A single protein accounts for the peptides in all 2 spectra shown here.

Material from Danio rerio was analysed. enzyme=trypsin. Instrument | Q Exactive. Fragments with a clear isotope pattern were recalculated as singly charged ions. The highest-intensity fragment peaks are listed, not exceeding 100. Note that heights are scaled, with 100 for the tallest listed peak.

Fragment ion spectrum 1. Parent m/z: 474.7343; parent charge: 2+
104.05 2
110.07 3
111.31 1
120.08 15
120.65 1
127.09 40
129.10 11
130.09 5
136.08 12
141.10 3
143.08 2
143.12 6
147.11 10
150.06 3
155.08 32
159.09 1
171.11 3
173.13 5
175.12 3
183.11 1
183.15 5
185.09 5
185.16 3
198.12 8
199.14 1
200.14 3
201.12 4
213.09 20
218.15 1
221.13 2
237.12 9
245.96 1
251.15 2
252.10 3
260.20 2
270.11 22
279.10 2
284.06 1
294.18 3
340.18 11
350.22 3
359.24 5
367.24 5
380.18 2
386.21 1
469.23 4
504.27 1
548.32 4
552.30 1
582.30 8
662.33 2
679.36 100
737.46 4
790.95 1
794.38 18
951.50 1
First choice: GPDPLRYM
Confidence: near certain
What each peak is: 679.36 (y5); 127.09 (a2); 155.08 (b2); 270.11 (b3); 213.09 (internal-PD); 794.38 (y6); 136.08 (immonium Y); 340.18 (y5 2+); 582.30 (y4); 367.24 (internal-PLR); 185.09 (internal-PD-CO); 469.23 (y3); 252.10 (b3-H2O); 150.06 (y1); 662.33 (y5-NH3); 104.05 (immonium M)

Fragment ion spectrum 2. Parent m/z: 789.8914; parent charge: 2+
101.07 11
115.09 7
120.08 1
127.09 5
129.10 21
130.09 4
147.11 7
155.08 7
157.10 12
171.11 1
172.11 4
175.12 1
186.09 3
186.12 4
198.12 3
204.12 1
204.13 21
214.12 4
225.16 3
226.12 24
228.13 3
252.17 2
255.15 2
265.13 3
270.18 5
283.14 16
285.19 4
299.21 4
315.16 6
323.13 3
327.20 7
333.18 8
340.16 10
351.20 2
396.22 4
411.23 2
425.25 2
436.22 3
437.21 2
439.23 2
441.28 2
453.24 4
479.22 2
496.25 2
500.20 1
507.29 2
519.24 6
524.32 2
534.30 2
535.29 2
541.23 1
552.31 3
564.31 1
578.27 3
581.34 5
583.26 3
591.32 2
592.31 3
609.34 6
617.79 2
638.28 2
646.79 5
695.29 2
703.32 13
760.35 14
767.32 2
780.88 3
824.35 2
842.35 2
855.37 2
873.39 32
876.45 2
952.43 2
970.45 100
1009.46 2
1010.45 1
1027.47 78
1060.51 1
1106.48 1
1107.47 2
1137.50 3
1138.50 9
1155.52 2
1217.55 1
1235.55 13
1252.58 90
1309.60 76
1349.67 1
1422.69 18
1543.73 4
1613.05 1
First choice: GVLGPQGPP(ox)GPSGEEGK
Confidence: very likely
What each peak is: 970.45 (y10); 1252.58 (y13); 1027.47 (y11); 1309.60 (y14); 873.39 (y9); 226.12 (internal-PQ); 204.13 (y2); 129.10 (a2); 1422.69 (y15); 283.14 (internal-GPQ); 760.35 (y8); 1235.55 (y13-NH3); 703.32 (y7); 157.10 (b2); 101.07 (immonium Q); 340.16 (internal-GPQG); 1138.50 (y12-NH3); 333.18 (y3); 327.20 (b4); 147.11 (y1); 155.08 (internal-GP); 519.24 (y5); 315.16 (y3-H2O); 127.09 (internal-GP-CO); 646.79 (y14-NH3 2+); 270.18 (b3); 396.22 (internal-LGPQ); 186.12 (y2-H2O); 130.09 (y1-NH3); 299.21 (a4); 552.31 (b6); 186.09 (internal-QG); 592.31 (b7-NH3); 578.27 (y12 2+); 780.88 (precursor-H2O 2+); 198.12 (internal-PQ-CO); 535.29 (b6-NH3); 617.79 (y13-H2O 2+); 252.17 (b3-H2O); 952.43 (y10-H2O); 591.32 (b7-H2O); 524.32 (a6); 1155.52 (y12); 534.30 (b6-H2O); 1009.46 (y11-H2O); 171.11 (internal-LG); 541.23 (internal-P(ox)GPSGE); 500.20 (internal-PSGEE)

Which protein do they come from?
Collagen type II, alpha 1 (col2a1a, Q2LDA1).

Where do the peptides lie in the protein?
GVLGPQGPPGPSGEEGK (478-494), GPDPLRYM (1236-1243).

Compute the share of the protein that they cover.
The protein has 1491 residues and they cover 25 of them (2%).